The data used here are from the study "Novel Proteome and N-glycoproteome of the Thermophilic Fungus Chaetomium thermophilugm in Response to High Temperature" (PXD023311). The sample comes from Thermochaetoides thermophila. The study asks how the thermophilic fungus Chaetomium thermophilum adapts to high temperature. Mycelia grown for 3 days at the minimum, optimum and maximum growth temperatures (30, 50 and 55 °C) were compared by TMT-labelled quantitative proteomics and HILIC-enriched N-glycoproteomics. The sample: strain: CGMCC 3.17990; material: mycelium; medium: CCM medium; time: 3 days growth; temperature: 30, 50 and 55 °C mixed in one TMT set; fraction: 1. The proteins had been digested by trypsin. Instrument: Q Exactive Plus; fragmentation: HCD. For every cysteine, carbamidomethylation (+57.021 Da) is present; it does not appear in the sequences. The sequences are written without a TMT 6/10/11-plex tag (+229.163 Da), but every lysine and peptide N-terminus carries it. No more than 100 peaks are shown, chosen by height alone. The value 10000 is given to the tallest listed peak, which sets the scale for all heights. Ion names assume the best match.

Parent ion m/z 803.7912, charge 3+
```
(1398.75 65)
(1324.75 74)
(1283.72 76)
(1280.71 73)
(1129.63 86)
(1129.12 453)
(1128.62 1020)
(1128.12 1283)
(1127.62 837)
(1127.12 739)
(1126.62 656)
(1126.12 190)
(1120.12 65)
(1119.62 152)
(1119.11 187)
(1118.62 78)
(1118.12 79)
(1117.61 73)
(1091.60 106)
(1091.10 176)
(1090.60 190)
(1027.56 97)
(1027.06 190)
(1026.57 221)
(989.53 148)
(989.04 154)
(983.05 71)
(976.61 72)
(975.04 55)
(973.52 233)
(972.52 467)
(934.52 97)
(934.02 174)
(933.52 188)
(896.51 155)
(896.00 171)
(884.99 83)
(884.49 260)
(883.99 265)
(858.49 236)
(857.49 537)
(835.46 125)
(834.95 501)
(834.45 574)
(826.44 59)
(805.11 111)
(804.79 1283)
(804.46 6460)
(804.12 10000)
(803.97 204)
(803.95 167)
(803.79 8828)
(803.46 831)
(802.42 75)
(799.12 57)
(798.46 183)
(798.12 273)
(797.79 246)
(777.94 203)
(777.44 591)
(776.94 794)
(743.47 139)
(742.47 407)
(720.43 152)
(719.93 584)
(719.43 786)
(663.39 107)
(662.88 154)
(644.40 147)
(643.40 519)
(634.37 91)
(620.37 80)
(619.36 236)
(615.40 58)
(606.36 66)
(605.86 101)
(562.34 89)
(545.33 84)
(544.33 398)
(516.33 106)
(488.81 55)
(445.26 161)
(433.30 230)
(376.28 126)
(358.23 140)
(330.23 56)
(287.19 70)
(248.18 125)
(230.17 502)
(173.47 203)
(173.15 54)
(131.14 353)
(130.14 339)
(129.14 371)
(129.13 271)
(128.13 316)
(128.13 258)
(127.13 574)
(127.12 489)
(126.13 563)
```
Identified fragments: 376.28 [y1] | 433.30 [y2] | 562.34 [y3] | 619.36 [y4] | 976.61 [y5] | 488.81 [y5(2+)] | 605.86 [y7(2+)] | 634.37 [y8(2+)] | 1324.75 [y9] | 662.88 [y9(2+)] | 719.43 [y10(2+)] | 776.94 [y11(2+)] | 834.45 [y12(2+)] | 883.99 [y13(2+)] | 933.52 [y14(2+)] | 983.05 [y15(2+)] | 1026.57 [y16(2+)] | 287.19 [b1] | 358.23 [b2] | 445.26 [b3] | 544.33 [b4] | 643.40 [b5] | 742.47 [b6] | 857.49 [b7] | 972.52 [b8] | 896.00 [b14(2+)] | 989.04 [b16(2+)] | 330.23 [a2] | 516.33 [a4] | 615.40 [a5] | 797.79 [precursor-H2O(3+)] | 803.79 [precursor(3+)] | 230.17 [tag ion] | 126.13 [reporter ion] | 127.12 [reporter ion] | 127.13 [reporter ion] | 128.13 [reporter ion] | 128.13 [reporter ion] | 129.13 [reporter ion] | 129.14 [reporter ion] | 130.14 [reporter ion] | 131.14 [reporter ion] | 545.33 [b4+i] | 606.36 [y7(2+)+i] | 620.37 [y4+i] | 644.40 [b5+i] | 663.39 [y9(2+)+i] | 719.93 [y10(2+)+i] | 720.43 [y10(2+)+2i] | 743.47 [b6+i] | 777.44 [y11(2+)+i] | 777.94 [y11(2+)+2i] | 798.12 [precursor-H2O(3+)+i] | 798.46 [precursor-H2O(3+)+2i] | 804.12 [precursor(3+)+i] | 804.46 [precursor(3+)+2i] | 804.79 [precursor(3+)+3i] | 834.95 [y12(2+)+i] | 835.46 [y12(2+)+2i] | 858.49 [b7+i] | 884.49 [y13(2+)+i] | 884.99 [y13(2+)+2i] | 896.51 [b14(2+)+i] | 934.02 [y14(2+)+i] | 934.52 [y14(2+)+2i] | 973.52 [b8+i] | 1027.06 [y16(2+)+i] | 1027.56 [y16(2+)+2i]
Suggested sequence: GASVVVN[+0.9840]DLGGSFKGEGK
Probability correct: 0.99
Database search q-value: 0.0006; Protein match: Peroxisomal hydratase-dehydrogenase-epimerase (CTHT_0039010, G0S3V4); Protein positions: 32-49; Species: Chaetomium thermophilum; Precursor neutral mass: 2408.352 Da; Residues whose order the peaks leave open: S12-F13